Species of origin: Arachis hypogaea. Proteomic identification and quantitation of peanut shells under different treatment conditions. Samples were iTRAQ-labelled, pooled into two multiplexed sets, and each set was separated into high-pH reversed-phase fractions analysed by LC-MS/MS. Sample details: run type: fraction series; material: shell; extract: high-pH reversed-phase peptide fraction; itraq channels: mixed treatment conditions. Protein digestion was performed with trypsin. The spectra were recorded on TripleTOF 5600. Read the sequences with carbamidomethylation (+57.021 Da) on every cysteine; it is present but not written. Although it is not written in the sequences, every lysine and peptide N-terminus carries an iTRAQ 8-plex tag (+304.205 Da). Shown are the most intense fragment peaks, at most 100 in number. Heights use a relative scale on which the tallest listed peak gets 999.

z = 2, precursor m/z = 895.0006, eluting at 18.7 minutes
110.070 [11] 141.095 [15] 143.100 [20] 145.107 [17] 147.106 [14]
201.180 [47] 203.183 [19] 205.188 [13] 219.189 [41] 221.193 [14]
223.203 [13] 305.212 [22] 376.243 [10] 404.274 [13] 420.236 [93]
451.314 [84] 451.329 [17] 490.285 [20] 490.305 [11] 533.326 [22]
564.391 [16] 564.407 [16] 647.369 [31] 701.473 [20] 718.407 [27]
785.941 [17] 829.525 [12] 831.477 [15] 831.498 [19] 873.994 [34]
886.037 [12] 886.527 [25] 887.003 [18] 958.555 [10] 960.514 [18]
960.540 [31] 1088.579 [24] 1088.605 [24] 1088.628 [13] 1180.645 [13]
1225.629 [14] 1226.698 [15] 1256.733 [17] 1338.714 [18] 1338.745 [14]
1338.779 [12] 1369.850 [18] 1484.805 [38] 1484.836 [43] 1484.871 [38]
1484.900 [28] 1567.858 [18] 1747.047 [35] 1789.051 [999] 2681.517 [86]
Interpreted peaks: 451.314 is y1 +K | 564.407 is y2 +I | 701.473 is y3 +H | 829.525 is y4 +Q | 958.555 is y5 +E | 1256.733 is y8 +NAL | 420.236 is b1 +D | 533.326 is b2 +I | 647.369 is b3 +N | 718.407 is b4 +A | 831.498 is b5 +L | 960.540 is b6 +E | 1088.579 is b7 +Q | 1225.629 is b8 +H | 1338.745 is b9 +I | 886.527 is prec-NH3^2+ | 1789.051 is prec | 110.070 is H immonium | 305.212 is cleaved tag
Sequence: DINALEQHIK, near certain, 99%
Modified residues: only the fixed ones | Theoretical neutral mass: 1788.0355 Da | Intensity explained: 65% | Bonds covered: 9 of 9 | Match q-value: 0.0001 | Precursor neutral mass: 1787.987 Da